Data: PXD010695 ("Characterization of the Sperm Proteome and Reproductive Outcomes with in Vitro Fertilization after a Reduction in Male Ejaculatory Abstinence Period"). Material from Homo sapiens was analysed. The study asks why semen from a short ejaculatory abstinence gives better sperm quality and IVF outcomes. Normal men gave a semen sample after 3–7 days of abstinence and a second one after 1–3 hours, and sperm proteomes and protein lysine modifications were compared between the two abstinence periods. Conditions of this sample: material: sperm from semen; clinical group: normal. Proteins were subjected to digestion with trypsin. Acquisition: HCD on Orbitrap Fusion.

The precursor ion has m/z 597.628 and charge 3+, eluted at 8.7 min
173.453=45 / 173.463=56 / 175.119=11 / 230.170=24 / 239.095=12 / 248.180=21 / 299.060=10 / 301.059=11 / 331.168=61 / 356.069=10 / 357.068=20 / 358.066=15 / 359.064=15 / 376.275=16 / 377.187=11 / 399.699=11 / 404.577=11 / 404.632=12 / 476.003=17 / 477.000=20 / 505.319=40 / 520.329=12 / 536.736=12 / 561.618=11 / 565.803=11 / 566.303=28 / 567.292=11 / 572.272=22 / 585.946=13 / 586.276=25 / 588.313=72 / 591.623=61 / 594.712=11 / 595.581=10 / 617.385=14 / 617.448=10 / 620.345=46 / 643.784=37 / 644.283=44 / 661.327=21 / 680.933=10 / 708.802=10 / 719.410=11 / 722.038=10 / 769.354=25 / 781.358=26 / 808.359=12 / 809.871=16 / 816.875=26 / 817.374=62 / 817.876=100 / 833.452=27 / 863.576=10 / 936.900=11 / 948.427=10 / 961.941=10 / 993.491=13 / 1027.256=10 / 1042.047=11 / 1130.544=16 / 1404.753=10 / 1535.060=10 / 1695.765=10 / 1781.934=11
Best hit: [+229.1629]-C[+57.0215]RDHC[+57.0215]NVDEK[+229.1629] (prob. 0.99)
Modifications: a TMT 6/10/11-plex tag on the N-terminus, carbamidomethylation on C1, carbamidomethylation on C5 and a TMT 6/10/11-plex tag on K10; Molecular formula: C66[13C]8H121N21[15N]2O24S2; Calculated mass: 1789.8605 Da; Intensity explained: 35%; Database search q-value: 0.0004; Protein's organism: Homo sapiens; Neutral mass: 1789.862 Da; Order not shown by the fragments: C1-D3
Fragment annotation: 331.168 -> b3²⁺, 591.623 -> prec-H2O³⁺, 620.345 -> y3, 644.283 -> b8²⁺ 13C, 505.319 -> y2, 643.784 -> b8²⁺, 833.452 -> y5, 781.358 -> b4-NH3, 586.276 -> b7²⁺, 230.170 -> whole tag, 661.327 -> b3, 376.275 -> y1, 1130.544 -> y7, 993.491 -> y6, 536.736 -> b6²⁺, 719.410 -> y4, 399.699 -> b4²⁺